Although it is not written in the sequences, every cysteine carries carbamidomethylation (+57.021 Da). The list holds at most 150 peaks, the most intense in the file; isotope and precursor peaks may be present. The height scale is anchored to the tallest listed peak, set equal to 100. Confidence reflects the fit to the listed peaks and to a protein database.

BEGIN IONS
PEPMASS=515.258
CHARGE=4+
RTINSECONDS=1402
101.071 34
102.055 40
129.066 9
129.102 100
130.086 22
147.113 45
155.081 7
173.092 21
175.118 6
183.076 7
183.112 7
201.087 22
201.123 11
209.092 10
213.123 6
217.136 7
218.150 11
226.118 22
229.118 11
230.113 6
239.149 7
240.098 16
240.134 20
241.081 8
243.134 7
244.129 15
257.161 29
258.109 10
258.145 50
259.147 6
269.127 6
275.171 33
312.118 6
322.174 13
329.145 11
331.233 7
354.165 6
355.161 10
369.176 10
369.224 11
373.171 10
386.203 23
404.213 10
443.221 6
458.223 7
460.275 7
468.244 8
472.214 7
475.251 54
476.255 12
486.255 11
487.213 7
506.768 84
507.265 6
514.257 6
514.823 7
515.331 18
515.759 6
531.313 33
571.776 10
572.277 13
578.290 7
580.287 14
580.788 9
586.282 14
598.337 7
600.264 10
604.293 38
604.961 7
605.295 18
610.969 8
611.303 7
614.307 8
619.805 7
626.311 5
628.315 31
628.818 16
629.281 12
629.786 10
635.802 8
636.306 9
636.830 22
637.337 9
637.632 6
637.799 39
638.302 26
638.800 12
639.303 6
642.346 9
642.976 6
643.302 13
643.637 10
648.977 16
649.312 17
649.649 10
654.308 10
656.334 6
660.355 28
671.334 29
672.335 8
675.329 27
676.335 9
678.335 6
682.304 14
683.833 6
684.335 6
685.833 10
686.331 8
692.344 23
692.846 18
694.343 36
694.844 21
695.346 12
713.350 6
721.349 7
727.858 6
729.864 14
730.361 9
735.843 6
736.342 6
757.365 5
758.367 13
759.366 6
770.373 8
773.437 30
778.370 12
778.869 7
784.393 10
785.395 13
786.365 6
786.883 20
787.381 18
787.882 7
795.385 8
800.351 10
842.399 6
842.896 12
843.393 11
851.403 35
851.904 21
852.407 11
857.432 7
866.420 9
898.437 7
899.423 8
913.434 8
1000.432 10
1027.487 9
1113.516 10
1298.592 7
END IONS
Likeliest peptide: LDKENALDRAEQAEAEQK (0.99)
PTMs: none; Molecular formula: C84H140N26O34; Matched intensity: 65%; Bond coverage: 15 of 17; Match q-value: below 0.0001; Protein match: Tropomyosin alpha-3 chain (TPM3, P06753); Protein positions: 14-31; Species: Homo sapiens; Order taken from the database: R9-E11
Labelled peaks:
y1 +K: 147.113
y2 +Q: 275.171
y3 +E: 404.213
y4 +A: 475.251
y5 +E: 604.293
y6 +A: 675.329
y10++: 580.287
y11++ +D: 637.799
y12++ +L: 694.343
y13++ +A: 729.864
y14++ +N: 786.883
y15++ +E: 851.403
y17+++ +DK: 648.977
b2 +LD: 229.118
b4 +KE: 486.255
b6 +NA: 671.334
b11++: 628.315
b12++ +Q: 692.344
b13++ +A: 727.858
y1-H2O: 129.102
y1-NH3: 130.086
y2-H2O: 257.161
y2-NH3: 258.145
y3-H2O: 386.203
y4-NH3: 458.223
y5-H2O: 586.282
y7-NH3: 786.365
y10-NH3++: 571.776
y11-NH3++: 629.281
y12-NH3++: 685.833
y13-NH3++: 721.349
y14-NH3++: 778.370
y15-H2O++: 842.399
y15-NH3++: 842.896
b4-H2O: 468.244
b6-NH3: 654.308
b11-NH3++: 619.805
b12-NH3++: 683.833
a2: 201.123
int(AE-CO): 173.092
int(AE-H2O): 183.076
int(AE): 201.087
int(EQ-CO): 230.113
int(EQ-H2O): 240.098
int(DK): 244.129
int(EQ): 258.109
int(AEQ): 329.145
int(DKE-H2O): 355.161
int(DKE): 373.171
int(KENA): 443.221
int(DRAE): 472.214
int(DKEN): 487.213
Q immonium: 101.071
E immonium: 102.055
y2-NH3 isotope: 259.147
y4 isotope: 476.255
y10-NH3++ isotope: 572.277
y10++ isotope: 580.788
y5 isotope: 605.295
b11++ isotope: 628.818
y11-NH3++ isotope: 629.786
y11++ isotope: 638.302
y11++ 2nd isotope: 638.800
y11++ 3rd isotope: 639.303
y17+++ isotope: 649.312
y17+++ 2nd isotope: 649.649
b6 isotope: 672.335
y6 isotope: 676.335
b12-NH3++ isotope: 684.335
y12-NH3++ isotope: 686.331
b12++ isotope: 692.846
y12++ isotope: 694.844
y12++ 2nd isotope: 695.346
y13++ isotope: 730.361
y14-NH3++ isotope: 778.869
y14++ isotope: 787.381
y14++ 2nd isotope: 787.882
y15-NH3++ isotope: 843.393
y15++ isotope: 851.904
y15++ 2nd isotope: 852.407

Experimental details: The sample was taken from Homo sapiens. Recorded for this sample: material: right atrium biopsy; clinical group: mitral valve regurgitation; fraction: 6. For digestion, trypsin was used. Recorded with HCD fragmentation (instrument: Q Exactive).